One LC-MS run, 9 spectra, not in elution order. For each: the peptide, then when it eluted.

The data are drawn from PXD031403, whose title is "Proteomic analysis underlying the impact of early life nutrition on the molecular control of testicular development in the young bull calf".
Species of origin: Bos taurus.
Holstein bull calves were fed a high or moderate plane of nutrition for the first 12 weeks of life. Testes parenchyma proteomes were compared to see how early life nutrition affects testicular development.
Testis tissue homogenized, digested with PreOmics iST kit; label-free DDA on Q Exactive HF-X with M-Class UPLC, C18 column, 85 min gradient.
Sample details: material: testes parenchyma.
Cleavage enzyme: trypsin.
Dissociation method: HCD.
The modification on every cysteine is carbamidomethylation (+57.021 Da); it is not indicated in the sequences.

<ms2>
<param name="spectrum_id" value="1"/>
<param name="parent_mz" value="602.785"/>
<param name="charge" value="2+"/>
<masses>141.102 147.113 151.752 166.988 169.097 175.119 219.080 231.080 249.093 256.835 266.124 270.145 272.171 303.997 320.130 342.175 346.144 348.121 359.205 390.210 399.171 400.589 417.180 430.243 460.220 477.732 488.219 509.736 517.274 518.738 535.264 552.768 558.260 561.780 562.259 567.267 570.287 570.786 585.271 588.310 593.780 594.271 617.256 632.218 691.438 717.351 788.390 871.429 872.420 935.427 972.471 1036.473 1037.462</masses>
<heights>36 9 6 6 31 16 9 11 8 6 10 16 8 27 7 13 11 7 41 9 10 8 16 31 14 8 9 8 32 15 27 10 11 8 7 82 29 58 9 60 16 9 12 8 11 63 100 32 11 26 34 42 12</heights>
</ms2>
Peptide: APTM(ox)AEASAPSR
Reliability: secure
Peak annotations: {"175.119": "y1", "359.205": "y3", "430.243": "y4", "517.274": "y5", "588.310": "y6", "717.351": "y7", "788.390": "y8", "935.427": "y9", "1036.473": "y10", "518.738": "y10²⁺", "567.267": "y11²⁺", "169.097": "b2", "270.145": "b3", "417.180": "b4", "488.219": "b5", "617.256": "b6", "342.175": "y3-NH3", "871.429": "y9-CH4SO", "972.471": "y10-CH4SO", "509.736": "y10-H2O²⁺", "535.264": "y11-CH4SO²⁺", "558.260": "y11-H2O²⁺", "399.171": "b4-H2O", "141.102": "a2", "460.220": "a5", "570.786": "parent-CH4SO²⁺", "593.780": "parent-H2O²⁺", "594.271": "parent-NH3²⁺", "219.080": "internal-M(ox)A", "320.130": "internal-TM(ox)A", "346.144": "internal-PTM(ox)", "348.121": "internal-M(ox)AE"}
RT (min): 18.1

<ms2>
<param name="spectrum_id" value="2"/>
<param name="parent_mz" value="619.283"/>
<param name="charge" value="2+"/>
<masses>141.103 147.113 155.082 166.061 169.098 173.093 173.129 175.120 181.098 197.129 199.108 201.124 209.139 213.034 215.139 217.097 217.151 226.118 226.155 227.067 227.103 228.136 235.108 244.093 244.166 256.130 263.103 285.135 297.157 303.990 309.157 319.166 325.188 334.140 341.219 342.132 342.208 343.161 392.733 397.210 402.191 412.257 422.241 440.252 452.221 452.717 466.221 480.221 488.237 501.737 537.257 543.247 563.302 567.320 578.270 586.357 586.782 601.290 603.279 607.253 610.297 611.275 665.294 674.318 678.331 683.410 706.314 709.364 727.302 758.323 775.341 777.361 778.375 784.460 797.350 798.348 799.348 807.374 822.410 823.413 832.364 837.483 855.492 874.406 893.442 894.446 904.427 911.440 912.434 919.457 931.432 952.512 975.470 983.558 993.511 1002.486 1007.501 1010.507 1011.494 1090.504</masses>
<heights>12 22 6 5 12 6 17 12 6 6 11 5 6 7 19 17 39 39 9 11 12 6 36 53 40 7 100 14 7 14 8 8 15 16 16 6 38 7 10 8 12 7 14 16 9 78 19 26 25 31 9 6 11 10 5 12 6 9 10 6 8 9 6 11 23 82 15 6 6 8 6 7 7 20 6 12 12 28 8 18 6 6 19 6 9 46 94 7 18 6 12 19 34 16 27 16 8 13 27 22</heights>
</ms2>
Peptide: FDAPEDSSLEK
Reliability: secure
Peak annotations: {"147.113": "y1", "563.302": "y5", "678.331": "y6", "807.374": "y7", "904.427": "y8", "452.717": "y8²⁺", "975.470": "y9", "488.237": "y9²⁺", "263.103": "b2", "334.140": "b3", "235.108": "a2", "342.132": "internal-PED"}
RT (min): 37.9

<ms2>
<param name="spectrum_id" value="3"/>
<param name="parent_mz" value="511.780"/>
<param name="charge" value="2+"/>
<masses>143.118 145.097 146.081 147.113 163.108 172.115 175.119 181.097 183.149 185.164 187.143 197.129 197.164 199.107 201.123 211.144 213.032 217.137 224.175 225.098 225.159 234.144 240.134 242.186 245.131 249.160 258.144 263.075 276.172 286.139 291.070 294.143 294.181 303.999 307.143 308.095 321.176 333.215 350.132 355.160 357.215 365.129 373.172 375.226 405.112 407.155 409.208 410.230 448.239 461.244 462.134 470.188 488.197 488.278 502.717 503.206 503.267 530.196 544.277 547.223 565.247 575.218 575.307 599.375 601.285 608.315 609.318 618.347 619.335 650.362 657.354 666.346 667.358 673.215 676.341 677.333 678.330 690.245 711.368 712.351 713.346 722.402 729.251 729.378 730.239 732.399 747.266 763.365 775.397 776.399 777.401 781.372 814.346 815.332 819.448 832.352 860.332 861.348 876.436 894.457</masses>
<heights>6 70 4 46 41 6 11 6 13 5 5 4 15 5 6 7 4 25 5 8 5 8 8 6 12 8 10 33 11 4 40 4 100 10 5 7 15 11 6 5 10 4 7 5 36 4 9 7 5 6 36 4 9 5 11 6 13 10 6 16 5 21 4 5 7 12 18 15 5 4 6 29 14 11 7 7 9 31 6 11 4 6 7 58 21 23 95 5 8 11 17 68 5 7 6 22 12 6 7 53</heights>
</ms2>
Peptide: DIKEKDFK
Reliability: probable
Peak annotations: {"147.113": "y1", "294.181": "y2", "409.208": "y3", "666.346": "y5", "357.215": "b3", "729.378": "b6", "276.172": "y2-H2O", "711.368": "b6-H2O", "712.351": "b6-NH3", "201.123": "a2", "503.267": "parent-NH3²⁺", "355.160": "internal-EKD-H2O", "373.172": "internal-EKD"}
RT (min): 42.9

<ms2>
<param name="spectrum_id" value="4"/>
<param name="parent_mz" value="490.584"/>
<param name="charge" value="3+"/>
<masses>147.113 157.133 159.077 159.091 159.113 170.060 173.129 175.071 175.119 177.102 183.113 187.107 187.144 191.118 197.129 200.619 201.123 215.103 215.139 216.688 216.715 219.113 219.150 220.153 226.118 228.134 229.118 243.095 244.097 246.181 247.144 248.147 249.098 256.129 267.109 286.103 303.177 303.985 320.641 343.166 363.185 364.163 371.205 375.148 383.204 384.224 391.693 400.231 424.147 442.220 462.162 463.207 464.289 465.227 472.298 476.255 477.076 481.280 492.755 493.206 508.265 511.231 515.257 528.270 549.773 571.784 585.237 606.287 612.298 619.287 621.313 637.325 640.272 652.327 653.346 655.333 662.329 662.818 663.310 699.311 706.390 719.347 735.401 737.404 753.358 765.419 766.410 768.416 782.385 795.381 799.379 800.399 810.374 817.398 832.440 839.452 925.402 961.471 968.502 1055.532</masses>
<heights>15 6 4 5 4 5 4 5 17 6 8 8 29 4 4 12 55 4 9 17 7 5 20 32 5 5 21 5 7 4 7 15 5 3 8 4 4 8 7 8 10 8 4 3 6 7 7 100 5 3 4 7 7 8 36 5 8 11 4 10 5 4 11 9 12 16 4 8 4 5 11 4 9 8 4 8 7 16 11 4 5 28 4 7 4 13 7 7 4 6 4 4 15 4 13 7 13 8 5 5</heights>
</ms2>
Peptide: DLVSSEALFHSHK
Reliability: secure
Peak annotations: {"147.113": "y1", "371.205": "y3", "508.265": "y4", "655.333": "y5", "768.416": "y6", "839.452": "y7", "968.502": "y8", "1055.532": "y9", "528.270": "y9²⁺", "571.784": "y10²⁺", "621.313": "y11²⁺", "229.118": "b2", "662.329": "b12²⁺", "177.102": "y3-H2O²⁺", "637.325": "y5-H2O", "201.123": "a2"}
Likely interfering peptide: FPEHELGFDPQR [z=3] - y1 175.119, y2 303.177, y3 400.231, b4 511.231, y4 515.257, b5 640.272, y6 719.347, b6 753.358, y8 961.471
RT (min): 54.7

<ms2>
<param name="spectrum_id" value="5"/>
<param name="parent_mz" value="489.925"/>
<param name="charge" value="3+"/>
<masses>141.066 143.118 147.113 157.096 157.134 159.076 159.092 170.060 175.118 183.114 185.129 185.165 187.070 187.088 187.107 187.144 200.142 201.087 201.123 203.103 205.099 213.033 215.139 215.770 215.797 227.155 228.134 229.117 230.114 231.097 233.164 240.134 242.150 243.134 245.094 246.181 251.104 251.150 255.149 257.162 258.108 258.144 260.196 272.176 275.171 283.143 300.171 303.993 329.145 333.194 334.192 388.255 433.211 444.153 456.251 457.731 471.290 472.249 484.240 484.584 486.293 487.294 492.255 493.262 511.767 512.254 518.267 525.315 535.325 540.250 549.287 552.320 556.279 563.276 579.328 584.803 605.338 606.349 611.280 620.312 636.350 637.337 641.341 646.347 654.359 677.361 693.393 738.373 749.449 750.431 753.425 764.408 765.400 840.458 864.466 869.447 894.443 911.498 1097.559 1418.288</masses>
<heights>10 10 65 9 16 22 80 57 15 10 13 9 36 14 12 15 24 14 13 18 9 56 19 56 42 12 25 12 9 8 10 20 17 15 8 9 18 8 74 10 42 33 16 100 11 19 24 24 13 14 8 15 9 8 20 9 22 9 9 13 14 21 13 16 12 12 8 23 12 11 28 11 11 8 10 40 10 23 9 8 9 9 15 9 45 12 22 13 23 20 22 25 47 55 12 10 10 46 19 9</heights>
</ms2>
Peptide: WLAGEASVEHLQK
Reliability: secure
Peak annotations: {"147.113": "y1", "275.171": "y2", "388.255": "y3", "525.315": "y4", "654.359": "y5", "753.425": "y6", "840.458": "y7", "911.498": "y8", "456.251": "y8²⁺", "1097.559": "y10", "549.287": "y10²⁺", "584.803": "y11²⁺", "641.341": "y12²⁺", "300.171": "b2", "257.162": "y2-H2O", "258.144": "y2-NH3", "636.350": "y5-H2O", "637.337": "y5-NH3", "511.767": "y9-H2O²⁺", "512.254": "y9-NH3²⁺", "272.176": "a2", "242.150": "internal-LAG", "258.108": "internal-AGE", "329.145": "internal-AGEA", "159.092": "imm W"}
RT (min): 51.0

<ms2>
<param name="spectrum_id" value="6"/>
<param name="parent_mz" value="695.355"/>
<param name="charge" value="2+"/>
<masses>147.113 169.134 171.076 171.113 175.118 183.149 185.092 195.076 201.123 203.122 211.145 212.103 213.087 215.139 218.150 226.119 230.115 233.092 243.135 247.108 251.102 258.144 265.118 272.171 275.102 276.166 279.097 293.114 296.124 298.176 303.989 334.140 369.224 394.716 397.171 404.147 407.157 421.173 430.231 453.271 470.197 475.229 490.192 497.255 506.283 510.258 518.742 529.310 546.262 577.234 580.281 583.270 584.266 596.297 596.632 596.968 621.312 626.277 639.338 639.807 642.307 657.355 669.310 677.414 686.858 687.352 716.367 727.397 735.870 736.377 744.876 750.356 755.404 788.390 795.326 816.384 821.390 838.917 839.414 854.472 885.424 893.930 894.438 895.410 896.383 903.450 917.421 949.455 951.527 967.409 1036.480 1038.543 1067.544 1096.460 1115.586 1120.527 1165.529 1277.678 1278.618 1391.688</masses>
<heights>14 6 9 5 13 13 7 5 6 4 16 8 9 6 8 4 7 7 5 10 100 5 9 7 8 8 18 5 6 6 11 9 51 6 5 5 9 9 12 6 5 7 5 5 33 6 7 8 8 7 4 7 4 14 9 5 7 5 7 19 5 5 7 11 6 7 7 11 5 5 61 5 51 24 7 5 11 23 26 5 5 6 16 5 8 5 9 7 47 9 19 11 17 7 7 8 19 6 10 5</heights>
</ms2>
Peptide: YSTSPVPEPLGSR
Reliability: secure
Peak annotations: {"175.118": "y1", "529.310": "y5", "755.404": "y7", "854.472": "y8", "951.527": "y9", "251.102": "b2", "233.092": "b2-H2O", "334.140": "b3-H2O", "421.173": "b4-H2O", "258.144": "internal-LGS"}
Likely interfering peptide: DYQTSPLLESQAEDHPPR [z=3] - y2 272.171, b2 279.097, y3 369.224, b3 407.157, y4 506.283, y5 621.312, y6 750.356, y7 821.390, y9 1036.480, y10 1165.529, y12 1391.688
RT (min): 51.1

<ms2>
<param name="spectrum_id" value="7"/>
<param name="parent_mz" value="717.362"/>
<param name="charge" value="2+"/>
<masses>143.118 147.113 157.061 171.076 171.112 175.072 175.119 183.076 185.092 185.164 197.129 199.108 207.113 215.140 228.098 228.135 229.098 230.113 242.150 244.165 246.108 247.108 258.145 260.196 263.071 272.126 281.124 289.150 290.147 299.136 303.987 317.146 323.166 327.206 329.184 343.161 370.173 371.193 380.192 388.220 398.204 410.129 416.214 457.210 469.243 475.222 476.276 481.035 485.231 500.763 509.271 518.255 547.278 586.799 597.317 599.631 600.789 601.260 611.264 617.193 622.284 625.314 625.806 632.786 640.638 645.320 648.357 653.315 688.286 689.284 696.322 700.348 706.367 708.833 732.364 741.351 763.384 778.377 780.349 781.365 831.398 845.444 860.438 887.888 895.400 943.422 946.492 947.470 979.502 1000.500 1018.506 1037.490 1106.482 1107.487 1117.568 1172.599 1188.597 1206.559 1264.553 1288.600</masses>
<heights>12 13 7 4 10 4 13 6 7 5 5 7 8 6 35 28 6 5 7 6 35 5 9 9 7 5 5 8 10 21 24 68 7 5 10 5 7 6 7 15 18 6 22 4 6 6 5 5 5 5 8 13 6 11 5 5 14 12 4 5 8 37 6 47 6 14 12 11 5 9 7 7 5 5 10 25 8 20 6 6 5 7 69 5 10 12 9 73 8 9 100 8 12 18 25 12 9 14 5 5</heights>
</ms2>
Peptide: SSAAVASPDATTDLK
Reliability: secure
Peak annotations: {"147.113": "y1", "260.196": "y2", "476.276": "y4", "648.357": "y6", "763.384": "y7", "860.438": "y8", "947.470": "y9", "1018.506": "y10", "1117.568": "y11", "175.072": "b2", "246.108": "b3", "317.146": "b4", "416.214": "b5", "1000.500": "y10-H2O", "157.061": "b2-H2O", "228.098": "b3-H2O", "299.136": "b4-H2O", "398.204": "b5-H2O", "469.243": "b6-H2O", "289.150": "a4", "388.220": "a5", "143.118": "internal-AV-CO", "171.112": "internal-AV", "185.092": "internal-SP", "230.113": "internal-SAA", "242.150": "internal-AAV", "258.145": "internal-VAS", "329.184": "internal-SAAV"}
RT (min): 35.0

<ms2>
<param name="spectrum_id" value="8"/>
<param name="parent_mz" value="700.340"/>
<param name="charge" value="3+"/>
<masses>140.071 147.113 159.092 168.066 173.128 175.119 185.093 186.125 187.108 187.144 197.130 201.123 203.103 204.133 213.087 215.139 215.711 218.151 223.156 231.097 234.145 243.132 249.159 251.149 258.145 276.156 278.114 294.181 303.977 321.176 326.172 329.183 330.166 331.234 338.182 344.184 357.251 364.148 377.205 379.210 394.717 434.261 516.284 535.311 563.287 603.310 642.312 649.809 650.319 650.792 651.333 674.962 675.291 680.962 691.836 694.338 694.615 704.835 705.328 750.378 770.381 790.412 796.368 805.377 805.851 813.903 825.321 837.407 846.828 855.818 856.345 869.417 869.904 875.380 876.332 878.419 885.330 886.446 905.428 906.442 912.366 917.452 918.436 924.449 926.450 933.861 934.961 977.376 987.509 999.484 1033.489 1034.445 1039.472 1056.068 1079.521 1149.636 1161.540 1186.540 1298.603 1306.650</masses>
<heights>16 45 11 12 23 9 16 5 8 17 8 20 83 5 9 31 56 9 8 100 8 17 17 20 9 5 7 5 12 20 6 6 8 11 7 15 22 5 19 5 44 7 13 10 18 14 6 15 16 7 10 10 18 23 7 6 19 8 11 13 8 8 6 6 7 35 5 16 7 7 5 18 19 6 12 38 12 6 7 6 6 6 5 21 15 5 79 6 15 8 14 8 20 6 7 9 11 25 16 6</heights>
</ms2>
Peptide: TELESLQHQQDNIWTEK
Reliability: secure
Peak annotations: {"147.113": "y1", "276.156": "y2", "377.205": "y3", "563.287": "y4", "790.412": "y6", "905.428": "y7", "1033.489": "y8", "1161.540": "y9", "1298.603": "y10", "649.809": "y10²⁺", "770.381": "y12²⁺", "813.903": "y13²⁺", "878.419": "y14²⁺", "934.961": "y15²⁺", "999.484": "y16²⁺", "231.097": "b2", "344.184": "b3", "258.145": "y2-H2O", "704.835": "y11-H2O²⁺", "705.328": "y11-NH3²⁺", "805.377": "y13-NH3²⁺", "869.417": "y14-H2O²⁺", "869.904": "y14-NH3²⁺", "926.450": "y15-NH3²⁺", "213.087": "b2-H2O", "326.172": "b3-H2O", "203.103": "a2", "694.338": "parent-H2O³⁺", "173.128": "internal-SL-CO", "201.123": "internal-SL", "243.132": "internal-EL", "329.183": "internal-SLQ", "330.166": "internal-LES", "379.210": "internal-LQH", "159.092": "imm W"}
Likely interfering peptide: LTFDSSFSPNTGK [z=2] - y2 204.133, b2 215.139, y6 603.310, y7 750.378, y8 837.407, y9 924.449, y10 1039.472, y11 1186.540
RT (min): 60.3

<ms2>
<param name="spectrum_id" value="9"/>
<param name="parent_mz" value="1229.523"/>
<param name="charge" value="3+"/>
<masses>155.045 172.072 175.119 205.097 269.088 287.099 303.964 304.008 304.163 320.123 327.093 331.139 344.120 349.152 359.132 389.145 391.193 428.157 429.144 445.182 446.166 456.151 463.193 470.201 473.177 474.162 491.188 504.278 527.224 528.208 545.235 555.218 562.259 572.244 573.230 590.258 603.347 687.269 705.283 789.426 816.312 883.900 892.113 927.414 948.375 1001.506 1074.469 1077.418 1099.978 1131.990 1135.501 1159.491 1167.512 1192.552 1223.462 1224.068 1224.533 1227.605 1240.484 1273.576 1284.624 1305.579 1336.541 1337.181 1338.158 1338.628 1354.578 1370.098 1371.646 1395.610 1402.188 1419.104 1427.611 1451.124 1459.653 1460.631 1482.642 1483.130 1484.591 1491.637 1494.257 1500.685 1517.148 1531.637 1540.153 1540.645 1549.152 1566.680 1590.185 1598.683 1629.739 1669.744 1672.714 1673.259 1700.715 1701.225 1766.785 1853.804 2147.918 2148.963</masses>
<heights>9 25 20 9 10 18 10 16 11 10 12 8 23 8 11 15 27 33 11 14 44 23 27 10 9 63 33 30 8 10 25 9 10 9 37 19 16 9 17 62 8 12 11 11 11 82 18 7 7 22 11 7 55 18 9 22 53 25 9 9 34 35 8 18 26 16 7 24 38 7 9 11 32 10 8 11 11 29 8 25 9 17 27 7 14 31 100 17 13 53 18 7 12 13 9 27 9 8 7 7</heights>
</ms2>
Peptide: NGDGFVDQDEYIADM(ox)FSHEESGPEPDWVLSER
Reliability: secure
Peak annotations: {"175.119": "y1", "304.163": "y2", "391.193": "y3", "504.278": "y4", "603.347": "y5", "789.426": "y6", "1001.506": "y8", "1227.605": "y10", "1284.624": "y11", "1371.646": "y12", "1500.685": "y13", "1629.739": "y14", "1766.785": "y15", "883.900": "y15²⁺", "1853.804": "y16", "927.414": "y16²⁺", "2147.918": "y18", "1074.469": "y18²⁺", "1131.990": "y19²⁺", "1167.512": "y20²⁺", "1305.579": "y22²⁺", "1370.098": "y23²⁺", "1427.611": "y24²⁺", "1491.637": "y25²⁺", "1549.152": "y26²⁺", "1598.683": "y27²⁺", "1700.715": "y29²⁺", "172.072": "b2", "287.099": "b3", "344.120": "b4", "491.188": "b5", "590.258": "b6", "705.283": "b7", "948.375": "b9", "1077.418": "b10", "1240.484": "b11", "1099.978": "y19-CH4SO²⁺", "1135.501": "y20-CH4SO²⁺", "1273.576": "y22-CH4SO²⁺", "1395.610": "y24-CH4SO²⁺", "1419.104": "y24-NH3²⁺", "1482.642": "y25-H2O²⁺", "1483.130": "y25-NH3²⁺", "1517.148": "y26-CH4SO²⁺", "1540.153": "y26-H2O²⁺", "1540.645": "y26-NH3²⁺", "1566.680": "y27-CH4SO²⁺", "1590.185": "y27-NH3²⁺", "155.045": "b2-NH3", "269.088": "b3-H2O", "327.093": "b4-NH3", "473.177": "b5-H2O", "474.162": "b5-NH3", "572.244": "b6-H2O", "573.230": "b6-NH3", "687.269": "b7-H2O", "816.312": "b8-NH3", "1223.462": "b11-NH3", "1336.541": "b12-NH3", "463.193": "a5", "562.259": "a6", "205.097": "internal-GF", "320.123": "internal-DGF", "528.208": "internal-EPDW", "1701.225": "y29²⁺ M+1"}
RT (min): 96.0